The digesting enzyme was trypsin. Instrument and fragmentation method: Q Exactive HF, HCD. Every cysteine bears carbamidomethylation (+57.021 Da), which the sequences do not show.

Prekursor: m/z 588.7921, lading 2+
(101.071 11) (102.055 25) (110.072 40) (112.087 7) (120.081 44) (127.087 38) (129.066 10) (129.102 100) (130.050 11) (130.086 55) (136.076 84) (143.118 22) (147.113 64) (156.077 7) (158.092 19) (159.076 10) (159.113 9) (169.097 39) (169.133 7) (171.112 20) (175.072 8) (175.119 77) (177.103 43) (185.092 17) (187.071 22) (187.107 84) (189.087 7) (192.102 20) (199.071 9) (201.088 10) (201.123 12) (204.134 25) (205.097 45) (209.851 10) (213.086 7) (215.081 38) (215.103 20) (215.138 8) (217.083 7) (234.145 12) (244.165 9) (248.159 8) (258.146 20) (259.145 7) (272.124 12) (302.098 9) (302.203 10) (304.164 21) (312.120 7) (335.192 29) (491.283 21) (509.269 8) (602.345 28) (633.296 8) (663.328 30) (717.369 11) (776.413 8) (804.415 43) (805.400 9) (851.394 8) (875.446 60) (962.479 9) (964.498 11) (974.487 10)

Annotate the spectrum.
y1 (147.113) | y2 (234.145) | y3 (335.192) | y5 (491.283) | y7 (663.328) | y8 (776.413) | y10 (962.479) | b2 (215.103) | b3 (272.124) | y1-H2O (129.102) | y1-NH3 (130.086) | a2 (187.107) | internal GVT (258.146) | internal DGE (302.098) | imm E (102.055)

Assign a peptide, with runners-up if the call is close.
VDGELGDGVTSK [high, 99%]

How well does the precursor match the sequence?
The theoretical value, m/z 588.7908, yields a relative error of +2.3 ppm.